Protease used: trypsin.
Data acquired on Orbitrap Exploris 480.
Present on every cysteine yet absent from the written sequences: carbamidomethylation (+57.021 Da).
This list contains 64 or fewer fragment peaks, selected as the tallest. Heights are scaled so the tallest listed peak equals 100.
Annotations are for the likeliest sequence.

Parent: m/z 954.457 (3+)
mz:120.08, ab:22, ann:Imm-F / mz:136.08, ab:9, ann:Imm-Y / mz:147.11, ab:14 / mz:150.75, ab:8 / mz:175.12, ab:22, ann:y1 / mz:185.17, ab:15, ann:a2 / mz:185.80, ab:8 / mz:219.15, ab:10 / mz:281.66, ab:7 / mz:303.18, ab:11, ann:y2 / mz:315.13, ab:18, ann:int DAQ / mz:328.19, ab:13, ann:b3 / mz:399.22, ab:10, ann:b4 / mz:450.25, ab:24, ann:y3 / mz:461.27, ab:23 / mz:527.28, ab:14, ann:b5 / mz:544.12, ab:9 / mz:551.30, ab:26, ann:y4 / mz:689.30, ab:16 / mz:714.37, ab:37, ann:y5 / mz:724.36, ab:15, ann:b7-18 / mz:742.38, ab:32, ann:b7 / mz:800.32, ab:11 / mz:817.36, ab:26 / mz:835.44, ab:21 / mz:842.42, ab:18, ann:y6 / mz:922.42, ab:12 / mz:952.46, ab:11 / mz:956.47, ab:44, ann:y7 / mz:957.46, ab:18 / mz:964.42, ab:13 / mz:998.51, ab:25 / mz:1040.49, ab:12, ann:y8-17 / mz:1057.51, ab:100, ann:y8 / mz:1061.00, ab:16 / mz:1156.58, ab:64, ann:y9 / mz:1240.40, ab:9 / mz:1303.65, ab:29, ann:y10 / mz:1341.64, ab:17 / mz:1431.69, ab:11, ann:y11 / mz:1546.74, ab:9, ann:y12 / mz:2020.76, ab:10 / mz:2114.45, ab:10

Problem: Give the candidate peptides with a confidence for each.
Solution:
1. VLDAQSQPTFNNDQFVTNQYTFQR [99%]

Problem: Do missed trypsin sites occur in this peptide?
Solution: Count: 0.

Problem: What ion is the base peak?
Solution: mz=1057.51; ion=y8; description=the last 8 residues (TNQYTFQR), charge 1+

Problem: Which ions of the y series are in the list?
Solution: y1, y2, y3, y4, y5, y6, y7, y8, y9, y10, y11 and y12.

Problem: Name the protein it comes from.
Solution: DNA, SC102 (AO090102000152, Q2UB14, Aspergillus oryzae), residues 260 to 283.